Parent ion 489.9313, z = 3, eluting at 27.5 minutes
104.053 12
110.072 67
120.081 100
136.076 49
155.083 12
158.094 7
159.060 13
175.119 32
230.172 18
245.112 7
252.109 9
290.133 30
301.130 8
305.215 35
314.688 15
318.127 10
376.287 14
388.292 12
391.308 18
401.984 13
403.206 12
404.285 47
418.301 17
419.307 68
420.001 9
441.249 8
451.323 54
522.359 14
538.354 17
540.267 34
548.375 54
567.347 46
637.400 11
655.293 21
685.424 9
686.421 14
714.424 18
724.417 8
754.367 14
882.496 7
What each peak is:
  175.119 y1 +R
  403.206 y3 +NN
  540.267 y4 +H
  655.293 y5 +D
  754.367 y6 +V
  404.285 b1 +[TMTpro]-V
  567.347 b2 +Y
  714.424 b3 +F
  158.094 y1-NH3
  376.287 a1
  686.421 a3
  252.109 internal HN
  110.072 imm(H)
  120.081 imm(F)
  136.076 imm(Y)
  305.215 tag ion
Interpretation: [TMTpro]-VYFVDHNNR
Probability correct: 0.99
Modified residues: a TMTpro tag on the N-terminus; Theoretical neutral mass: 1466.7591 Da; Matched intensity: 54%; Cleavages seen: 7 of 8; Taxon: Mus musculus; Neutral mass: 1466.772 Da; Stretches of unproven order: none

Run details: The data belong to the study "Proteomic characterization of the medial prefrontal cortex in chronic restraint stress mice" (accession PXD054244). Species: Mus musculus. Sample conditions: material: medial prefrontal cortex. Protein digestion was performed with trypsin. Measurements were performed with Orbitrap Fusion Lumos as the instrument.